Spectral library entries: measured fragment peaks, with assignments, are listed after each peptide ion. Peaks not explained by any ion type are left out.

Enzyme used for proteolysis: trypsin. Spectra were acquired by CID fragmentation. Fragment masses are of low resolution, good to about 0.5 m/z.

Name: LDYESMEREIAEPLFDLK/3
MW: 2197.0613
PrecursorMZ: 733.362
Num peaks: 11
577.31 35 b9(2+)
633.82 88 b10(2+)
635.44 26 y5
669.73 79 b11(2+)
839.38 39 y14(2+) or b14(2+)
861.39 36 y7
904.11 68 y15(2+)
932.40 72 y8
970.05 35 b16(2+)
985.61 100 y16(2+)
1043.35 22 y17(2+)
Probability: 99%